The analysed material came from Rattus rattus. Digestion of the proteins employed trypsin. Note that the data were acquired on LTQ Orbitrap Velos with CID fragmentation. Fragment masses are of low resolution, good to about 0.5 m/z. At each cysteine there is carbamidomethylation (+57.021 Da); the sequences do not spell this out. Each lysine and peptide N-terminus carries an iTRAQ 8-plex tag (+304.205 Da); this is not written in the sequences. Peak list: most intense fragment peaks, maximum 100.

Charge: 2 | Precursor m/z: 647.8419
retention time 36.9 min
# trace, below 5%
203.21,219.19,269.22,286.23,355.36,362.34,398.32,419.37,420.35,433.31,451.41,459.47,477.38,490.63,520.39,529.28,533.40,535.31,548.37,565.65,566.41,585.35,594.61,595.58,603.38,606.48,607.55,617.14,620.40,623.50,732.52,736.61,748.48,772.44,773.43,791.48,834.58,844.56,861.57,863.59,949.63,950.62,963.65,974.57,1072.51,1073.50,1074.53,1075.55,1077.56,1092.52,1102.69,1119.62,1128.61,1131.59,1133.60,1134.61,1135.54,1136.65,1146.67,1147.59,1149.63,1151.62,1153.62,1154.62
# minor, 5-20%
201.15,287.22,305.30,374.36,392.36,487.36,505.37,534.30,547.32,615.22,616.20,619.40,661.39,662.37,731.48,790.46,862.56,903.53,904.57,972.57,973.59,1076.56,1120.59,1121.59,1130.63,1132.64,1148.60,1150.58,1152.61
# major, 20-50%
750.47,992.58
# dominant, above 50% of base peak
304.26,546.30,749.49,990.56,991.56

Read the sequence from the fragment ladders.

The neutral mass of the precursor (m/z 647.8419, 2+) is 1293.669 Da.

From the C-terminus, the y series, with water plus one proton (19.018) as its origin:
y2 304.26: +285.24 = a mass that would fit E + R, or V + W
y3 433.31: +129.05 = E
y4 546.30: +112.99 = L/I
y5 661.39: +115.09 = D
y6 790.46: +129.07 = E
y7 903.53: +113.07 = L/I
From the last y ion up to MH+: 391.15 = S with the terminal +304.21

With a proton (1.007) as the starting point, the b ladder from the N-terminus reads:
b1 392.36: +391.35 = S with the terminal +304.21
b2 505.37: +113.01 = L/I
b4 749.49: +244.12 = a mass that would fit D + E, or F + P, or L/I + M, or M(+15.99) + P
b5 862.56: +113.07 = L/I
b7 1120.59: +258.03 = perhaps E + E
MH+ less water exceeds the last b ion by 156.08, corresponding to R

Joining the ladders at b 1120.59 and y 304.26: 129.17 = E

SIEDIEER matches; calculated mass 1293.672 Da. The mass differences alone cannot distinguish L from I.

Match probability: 99%
Explained peaks:
- y_4, 546.30
- b_4, 749.49
- y_2, 304.26
- b_4 iso1, 750.47
- y_5, 661.39
- y_7, 903.53
- y_4 iso1, 547.32
- y_6, 790.46
- b_5, 862.56
- b_1, 392.36
- b_7, 1120.59
- b_6-H2O, 973.59
- b_4-H2O, 731.48
- b_2-H2O, 487.36
- y_7 iso1, 904.57
- b_2, 505.37
- y_2-NH3, 287.22
- y_5 iso1, 662.37
- b_7 iso1, 1121.59
- b_5 iso1, 863.59
- a_3, 606.48
- y_6 iso1, 791.48
- a_6, 963.65
- y_3, 433.31
- y_2-H2O, 286.23
- a_2, 477.38
- y_6-H2O, 772.44
- b_6-H2O iso1, 974.57
- b_5-H2O, 844.56
- b_4-H2O iso1, 732.52